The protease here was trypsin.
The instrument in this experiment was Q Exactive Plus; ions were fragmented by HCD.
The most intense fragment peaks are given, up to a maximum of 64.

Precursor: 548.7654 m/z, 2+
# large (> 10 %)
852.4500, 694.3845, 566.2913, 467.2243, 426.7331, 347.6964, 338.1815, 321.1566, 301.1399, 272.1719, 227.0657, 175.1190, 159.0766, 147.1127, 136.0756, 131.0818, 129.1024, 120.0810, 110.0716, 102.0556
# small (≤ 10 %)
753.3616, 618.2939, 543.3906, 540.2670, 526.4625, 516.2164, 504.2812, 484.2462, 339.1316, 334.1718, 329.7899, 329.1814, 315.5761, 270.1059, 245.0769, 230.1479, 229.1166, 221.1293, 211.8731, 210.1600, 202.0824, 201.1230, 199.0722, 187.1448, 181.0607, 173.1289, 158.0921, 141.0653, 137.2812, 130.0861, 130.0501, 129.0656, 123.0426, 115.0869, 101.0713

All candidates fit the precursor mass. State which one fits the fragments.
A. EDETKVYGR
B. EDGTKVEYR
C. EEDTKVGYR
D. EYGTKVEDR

The peptide is EDGTKVEYR (B). A count of matched b and y ions gives 5 for A, 10 for B, 3 for C and 2 for D.

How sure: 0.99
Interpreted peaks: 102.0556: a1; 131.0818: int(GT-28); 136.0756: imm Y; 141.0653: int(GT-18); 158.0921: y1-17; 159.0766: int(GT); 175.1190: y1; 201.1230: int(VE-28); 227.0657: b2-18; 229.1166: int(VE); 230.1479: int(TK); 245.0769: b2; 321.1566: y2-17; 338.1815: y2; 347.6964: y5^2; 426.7331: y7^2; 467.2243: y3; 484.2462: y8^2; 566.2913: y4; 694.3845: y5; 852.4500: y7